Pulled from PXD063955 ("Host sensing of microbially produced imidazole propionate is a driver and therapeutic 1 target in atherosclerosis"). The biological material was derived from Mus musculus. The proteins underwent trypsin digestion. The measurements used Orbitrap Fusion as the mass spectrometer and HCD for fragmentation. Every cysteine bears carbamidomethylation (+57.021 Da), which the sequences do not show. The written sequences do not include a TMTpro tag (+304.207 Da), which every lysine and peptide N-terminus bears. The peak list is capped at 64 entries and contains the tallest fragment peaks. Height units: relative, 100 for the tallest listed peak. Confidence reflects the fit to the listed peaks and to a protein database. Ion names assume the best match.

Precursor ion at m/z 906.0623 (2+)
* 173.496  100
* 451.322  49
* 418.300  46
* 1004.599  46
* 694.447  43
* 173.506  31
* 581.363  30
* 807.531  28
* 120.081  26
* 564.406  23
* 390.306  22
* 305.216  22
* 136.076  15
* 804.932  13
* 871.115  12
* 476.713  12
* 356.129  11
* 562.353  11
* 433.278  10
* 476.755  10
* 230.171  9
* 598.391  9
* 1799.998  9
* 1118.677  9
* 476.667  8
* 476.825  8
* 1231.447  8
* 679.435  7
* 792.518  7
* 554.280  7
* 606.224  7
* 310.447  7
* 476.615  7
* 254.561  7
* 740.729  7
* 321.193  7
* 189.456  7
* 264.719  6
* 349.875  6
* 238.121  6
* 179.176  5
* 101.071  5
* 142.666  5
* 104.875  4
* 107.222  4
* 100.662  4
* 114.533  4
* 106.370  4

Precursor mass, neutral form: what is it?
It comes to 1810.110 Da, via (m/z − 1.00728) × 2.

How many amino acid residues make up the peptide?
It contains 10 residues.

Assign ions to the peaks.
y1: 451.322
y2: 564.406
y3: 679.435
y4: 792.518
y6: 1004.599
b1: 418.300
b2: 581.363
b3: 694.447
b4: 807.531
a1: 390.306
internal PDIDL: 554.280
immonium Y: 136.076
cleaved tag: 305.216

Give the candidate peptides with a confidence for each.
IYLIPDIDLK (prob. 0.99)

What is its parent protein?
SWI/SNF complex subunit SMARCC1 (Smarcc1, P97496), residues 169 to 178.